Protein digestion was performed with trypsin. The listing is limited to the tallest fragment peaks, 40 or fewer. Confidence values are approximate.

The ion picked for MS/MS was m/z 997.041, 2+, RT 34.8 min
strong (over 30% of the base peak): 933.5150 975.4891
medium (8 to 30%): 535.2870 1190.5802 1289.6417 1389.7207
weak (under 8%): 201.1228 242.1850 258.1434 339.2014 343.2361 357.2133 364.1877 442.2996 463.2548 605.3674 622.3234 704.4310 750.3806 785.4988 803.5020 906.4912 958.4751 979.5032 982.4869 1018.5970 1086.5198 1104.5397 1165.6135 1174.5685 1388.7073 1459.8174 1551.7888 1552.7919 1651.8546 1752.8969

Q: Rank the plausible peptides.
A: {"LKTVYVVSQPGAQSPYQK": "almost certain"}

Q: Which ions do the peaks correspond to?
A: [(201.1228, "int. TV"), (242.1850, "b2"), (258.1434, "y2-NH3"), (343.2361, "b3"), (364.1877, "int. TVY"), (442.2996, "b4"), (463.2548, "int. TVYV"), (535.2870, "y4"), (605.3674, "b5"), (622.3234, "y5"), (704.4310, "b6"), (750.3806, "y6"), (785.4988, "b7-H2O"), (803.5020, "b7"), (958.4751, "y9-NH3"), (975.4891, "y9"), (1018.5970, "b9"), (1086.5198, "y10-NH3"), (1190.5802, "y11"), (1289.6417, "y12"), (1388.7073, "y13"), (1551.7888, "y14")]

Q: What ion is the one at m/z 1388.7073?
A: m/z 1388.7073 = y13; the last 13 residues (VVSQPGAQSPYQK), charge 1+.